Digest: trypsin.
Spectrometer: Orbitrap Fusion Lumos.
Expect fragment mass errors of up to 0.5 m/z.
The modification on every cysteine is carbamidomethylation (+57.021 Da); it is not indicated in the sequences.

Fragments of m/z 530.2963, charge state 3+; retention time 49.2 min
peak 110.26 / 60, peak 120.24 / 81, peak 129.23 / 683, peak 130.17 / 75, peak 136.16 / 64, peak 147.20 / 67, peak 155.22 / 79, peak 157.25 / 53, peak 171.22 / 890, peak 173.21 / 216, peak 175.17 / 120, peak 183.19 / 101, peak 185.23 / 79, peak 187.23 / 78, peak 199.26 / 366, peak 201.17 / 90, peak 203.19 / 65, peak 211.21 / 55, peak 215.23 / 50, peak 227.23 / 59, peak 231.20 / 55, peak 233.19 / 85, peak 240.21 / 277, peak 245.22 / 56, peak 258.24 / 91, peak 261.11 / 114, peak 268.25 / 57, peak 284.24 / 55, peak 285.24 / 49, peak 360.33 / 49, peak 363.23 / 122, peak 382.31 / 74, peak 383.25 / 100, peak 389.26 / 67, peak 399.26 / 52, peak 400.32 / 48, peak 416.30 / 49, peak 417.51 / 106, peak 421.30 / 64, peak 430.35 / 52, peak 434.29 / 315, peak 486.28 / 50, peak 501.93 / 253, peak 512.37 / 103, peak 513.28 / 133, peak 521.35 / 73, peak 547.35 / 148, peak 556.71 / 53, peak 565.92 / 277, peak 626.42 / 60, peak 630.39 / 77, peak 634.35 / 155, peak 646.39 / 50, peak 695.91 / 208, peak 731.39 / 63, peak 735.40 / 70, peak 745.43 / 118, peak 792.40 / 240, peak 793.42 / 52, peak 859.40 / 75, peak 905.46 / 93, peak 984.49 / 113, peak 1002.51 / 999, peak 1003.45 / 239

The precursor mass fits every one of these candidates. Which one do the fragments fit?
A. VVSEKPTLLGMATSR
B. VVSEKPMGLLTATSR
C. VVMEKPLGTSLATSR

C - VVMEKPLGTSLATSR. Series b and y, matched ions: 8 for A, 7 for B and 17 for C.

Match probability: 99%
Ions assigned:
mz,ion
175.17,y1
363.23,y3
434.29,y4
547.35,y5
634.35,y6
735.40,y7
792.40,y8
905.46,y9
1002.51,y10
501.93,y10++
565.92,y11++
630.39,y12++
695.91,y13++
745.43,y14++
199.26,b2
399.26,b7++
245.22,y2-NH3
416.30,y4-H2O
171.22,a2
793.42,y8 iso1
1003.45,y10 iso1